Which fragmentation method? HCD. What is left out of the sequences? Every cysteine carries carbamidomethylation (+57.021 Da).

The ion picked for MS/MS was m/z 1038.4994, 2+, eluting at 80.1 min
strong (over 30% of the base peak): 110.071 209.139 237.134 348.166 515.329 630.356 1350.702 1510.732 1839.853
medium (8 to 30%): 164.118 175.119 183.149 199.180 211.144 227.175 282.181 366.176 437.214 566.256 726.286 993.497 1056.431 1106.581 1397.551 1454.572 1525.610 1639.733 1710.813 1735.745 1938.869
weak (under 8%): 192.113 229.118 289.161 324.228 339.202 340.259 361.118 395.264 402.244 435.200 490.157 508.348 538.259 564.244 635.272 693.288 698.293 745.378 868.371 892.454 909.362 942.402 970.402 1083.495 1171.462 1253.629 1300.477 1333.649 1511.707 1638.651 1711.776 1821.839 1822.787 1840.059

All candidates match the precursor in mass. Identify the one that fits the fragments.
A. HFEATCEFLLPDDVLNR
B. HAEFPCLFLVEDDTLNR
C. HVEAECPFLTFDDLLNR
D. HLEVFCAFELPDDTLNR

Chosen: C (HVEAECPFLTFDDLLNR). b and y ions with a match: 3 for A, 3 for B, 20 for C and 3 for D.

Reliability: very high, 99%
Labelled peaks: 110.07: immonium H, 175.12: y1, 199.18: internal-LL-CO, 209.14: a2, 227.18: internal-LL, 229.12: internal-VE, 237.13: b2, 289.16: y2, 348.17: b3-H2O, 361.12: internal-AEC, 366.18: b3, 402.24: y3, 437.21: b4, 490.16: internal-EAEC, 515.33: y4, 538.26: a5, 566.26: b5, 630.36: y5, 698.29: a6, 726.29: b6, 745.38: y6, 892.45: y7, 970.40: b8, 993.50: y8, 1083.50: b9, 1106.58: y9, 1350.70: y11, 1510.73: y12, 1710.81: y14, 1821.84: y15-H2O, 1839.85: y15